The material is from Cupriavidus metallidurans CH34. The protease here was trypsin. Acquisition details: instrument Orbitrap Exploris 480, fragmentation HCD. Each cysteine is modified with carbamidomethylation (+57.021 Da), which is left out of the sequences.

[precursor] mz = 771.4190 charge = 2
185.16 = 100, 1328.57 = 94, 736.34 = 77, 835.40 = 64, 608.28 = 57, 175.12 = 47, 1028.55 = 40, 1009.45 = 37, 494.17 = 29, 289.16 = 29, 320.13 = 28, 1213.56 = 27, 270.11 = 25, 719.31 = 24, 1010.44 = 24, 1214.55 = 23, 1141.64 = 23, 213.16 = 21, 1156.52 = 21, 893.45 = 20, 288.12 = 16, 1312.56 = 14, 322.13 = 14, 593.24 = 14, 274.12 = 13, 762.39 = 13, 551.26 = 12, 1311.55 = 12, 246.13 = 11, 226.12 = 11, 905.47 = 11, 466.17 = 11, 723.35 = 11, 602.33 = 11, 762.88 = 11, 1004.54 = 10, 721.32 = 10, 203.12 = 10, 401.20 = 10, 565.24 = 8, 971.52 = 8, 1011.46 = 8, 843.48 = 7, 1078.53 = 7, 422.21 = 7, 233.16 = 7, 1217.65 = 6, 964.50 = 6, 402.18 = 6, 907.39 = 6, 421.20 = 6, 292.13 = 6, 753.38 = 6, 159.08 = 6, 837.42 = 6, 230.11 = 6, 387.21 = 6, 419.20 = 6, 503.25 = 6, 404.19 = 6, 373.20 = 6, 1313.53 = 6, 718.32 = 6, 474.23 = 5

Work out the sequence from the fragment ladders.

The precursor ion (m/z 771.4190, charge 2+) has a neutral mass of 1540.823 Da.

y series from the C-terminal end, starting value H2O + H+ (19.018):
y1 175.12: +156.10 = R
y2 289.16: +114.04 = N
y3 404.19: +115.03 = D
y4 503.25: +99.06 = V
y5 602.33: +99.08 = V
y7 843.48: +241.15 = a gap that may be L/I + Q (this step gives no order)
y8 971.52: +128.04 = Q
y9 1028.55: +57.03 = G
y10 1141.64: +113.09 = L/I
Step from the final y ion to the whole peptide (MH+): 400.19 = a gap, not read here

b ladder from the N-terminus, baseline proton = 1.007:
b2 159.08: +158.07 = a gap that may be A + S, or G + T (this step gives no order)
b3 288.12: +129.04 = E
b4 401.20: +113.08 = L/I

What the steps support is [158.07]ELLGQ[241.15]VVDNR; they leave the rest open. L stands for leucine or isoleucine, which have the same mass.

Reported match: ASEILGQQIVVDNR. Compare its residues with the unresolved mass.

158.07 = AS (calculated 158.069)
241.15 = QI (calculated 241.143)
Whole peptide: calculated 1540.821 Da, measured 1540.823.

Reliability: 0.99
Ions assigned: 159.08 is b2, 175.12 is y1, 270.11 is b3-H2O, 288.12 is b3, 289.16 is y2, 401.20 is b4, 404.19 is y3, 503.25 is y4, 602.33 is y5, 843.48 is y7, 971.52 is y8, 1028.55 is y9, 1141.64 is y10